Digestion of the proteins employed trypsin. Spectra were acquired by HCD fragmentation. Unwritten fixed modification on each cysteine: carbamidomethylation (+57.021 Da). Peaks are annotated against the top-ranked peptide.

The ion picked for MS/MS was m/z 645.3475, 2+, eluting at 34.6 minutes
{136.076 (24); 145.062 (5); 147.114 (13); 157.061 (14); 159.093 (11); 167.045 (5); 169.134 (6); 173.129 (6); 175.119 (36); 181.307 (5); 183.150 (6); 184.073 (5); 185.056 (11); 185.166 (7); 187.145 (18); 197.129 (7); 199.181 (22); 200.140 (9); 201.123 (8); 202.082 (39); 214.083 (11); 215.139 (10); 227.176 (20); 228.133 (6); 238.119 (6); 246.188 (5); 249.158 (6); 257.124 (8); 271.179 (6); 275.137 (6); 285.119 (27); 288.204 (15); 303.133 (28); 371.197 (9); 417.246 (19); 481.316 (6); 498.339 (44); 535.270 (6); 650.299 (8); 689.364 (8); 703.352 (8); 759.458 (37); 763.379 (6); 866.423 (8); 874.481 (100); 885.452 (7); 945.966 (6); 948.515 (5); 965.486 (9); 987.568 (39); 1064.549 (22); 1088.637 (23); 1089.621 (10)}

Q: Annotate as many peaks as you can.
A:
y1: 175.12
y2: 288.20
y4: 498.34
y6: 759.46
y7: 874.48
y8: 987.57
b2: 202.08
b3: 303.13
y2-NH3: 271.18
y4-NH3: 481.32
b2-H2O: 184.07
b2-NH3: 185.06
b3-H2O: 285.12
a3: 275.14
internal TI-CO: 187.15
internal TI-H2O: 197.13
internal LL-CO: 199.18
internal TI: 215.14
internal LL: 227.18

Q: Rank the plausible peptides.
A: SNTIDNFPLLR (confident)